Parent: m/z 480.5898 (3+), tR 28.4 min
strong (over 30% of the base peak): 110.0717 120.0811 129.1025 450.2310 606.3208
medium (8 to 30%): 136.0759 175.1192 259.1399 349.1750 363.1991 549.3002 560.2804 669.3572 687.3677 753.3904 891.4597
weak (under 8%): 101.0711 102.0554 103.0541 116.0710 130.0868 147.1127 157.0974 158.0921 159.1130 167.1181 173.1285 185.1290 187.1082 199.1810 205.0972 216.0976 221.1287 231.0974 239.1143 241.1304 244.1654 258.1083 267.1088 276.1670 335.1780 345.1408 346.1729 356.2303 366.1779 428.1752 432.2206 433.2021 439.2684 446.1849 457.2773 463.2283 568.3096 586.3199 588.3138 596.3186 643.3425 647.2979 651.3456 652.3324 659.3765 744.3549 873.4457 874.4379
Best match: KLNTETFGVSSTR (confidence 99%)
Mods: none
Chemical formula: C61H102N18O22
Share of listed intensity explained: 75%
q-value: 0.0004
Measured neutral mass: 1438.748 Da
Order not shown by the fragments: K1-N3
Peak assignments:
  102.06 imm(E)
  120.08 imm(F)
  129.10 GV-CO internal
  157.10 GV internal
  158.09 y1-NH3
  159.11 VS-CO internal
  175.12 y1
  187.11 VS internal
  205.10 FG internal
  216.10 NT internal
  231.10 TE internal
  259.14 y2-NH3
  276.17 y2
  345.14 NTE internal
  346.17 y3-NH3
  356.23 b3
  363.20 y3
  432.22 y4-H2O
  433.20 y4-NH3
  439.27 b4-H2O
  450.23 y4
  457.28 b4
  549.30 y5
  568.31 b5-H2O
  586.32 b5
  588.31 y6-H2O
  606.32 y6
  659.38 a6
  669.36 b6-H2O
  687.37 b6
  753.39 y7
  873.45 b8-H2O
  874.44 b8-NH3
  891.46 b8

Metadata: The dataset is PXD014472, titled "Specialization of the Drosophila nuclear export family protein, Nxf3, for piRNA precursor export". This sample is of Drosophila melanogaster origin. Ovaries from about 100 w1118 flies lysed in RIPA buffer, Nxf3 immunoprecipitated with an antibody on protein A/G magnetic beads, trypsin-digested on beads, analysed on a Q Exactive HF and searched with SequestHT in Proteome Discoverer 2.2. Sample conditions: strain: w1118; material: ovary; genotype: wild type (control); time: 3-5 days old; treatment: Nxf3 immunoprecipitation; extract: anti-Nxf3 immunoprecipitate, on-bead trypsin digest. Peptides were produced with trypsin as the protease. The instrument was Q Exactive HF, and the fragmentation method was HCD.